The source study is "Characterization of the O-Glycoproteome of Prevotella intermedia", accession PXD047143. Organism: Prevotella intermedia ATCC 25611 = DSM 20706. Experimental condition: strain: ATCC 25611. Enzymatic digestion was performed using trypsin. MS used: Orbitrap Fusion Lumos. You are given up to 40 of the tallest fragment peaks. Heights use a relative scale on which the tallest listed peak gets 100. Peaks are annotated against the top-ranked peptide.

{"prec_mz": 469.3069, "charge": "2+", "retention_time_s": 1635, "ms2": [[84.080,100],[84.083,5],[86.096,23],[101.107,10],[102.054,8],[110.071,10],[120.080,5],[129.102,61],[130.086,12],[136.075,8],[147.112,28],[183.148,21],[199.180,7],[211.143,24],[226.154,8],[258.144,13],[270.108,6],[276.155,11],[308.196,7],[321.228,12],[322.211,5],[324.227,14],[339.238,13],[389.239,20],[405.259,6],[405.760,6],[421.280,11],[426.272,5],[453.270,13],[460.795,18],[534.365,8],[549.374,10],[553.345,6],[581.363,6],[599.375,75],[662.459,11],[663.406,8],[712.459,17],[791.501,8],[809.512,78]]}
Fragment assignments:
mz,ion
147.11,y(1)
276.16,y(2)
389.24,y(3)
599.38,y(5)
712.46,y(6)
809.51,y(7)
405.26,y(7)²⁺
226.15,b(2)
339.24,b(3)
549.37,b(5)
662.46,b(6)
791.50,b(7)
129.10,y(1)-H2O
130.09,y(1)-NH3
258.14,y(2)-H2O
581.36,y(5)-H2O
321.23,b(3)-H2O
322.21,b(3)-NH3
101.11,a(1)
460.80,precursor-NH3²⁺
183.15,internal-PL-CO
211.14,internal-PL
308.20,internal-PLP
324.23,internal-LPI
421.28,internal-PLPI
453.27,internal-PILE
534.37,internal-PLPIL
663.41,internal-PLPILE
84.08,immonium K-NH3
86.10,immonium L/I
102.05,immonium E
405.76,y(7)²⁺ isotope
Candidates, best first: {"KPLPILEK": 0.99}
Mods: none
Monoisotopic mass: 936.6008 Da
Mass error: -1.7 ppm
Cleavages seen: 6 of 7
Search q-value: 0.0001
Measured neutral mass: 936.599 Da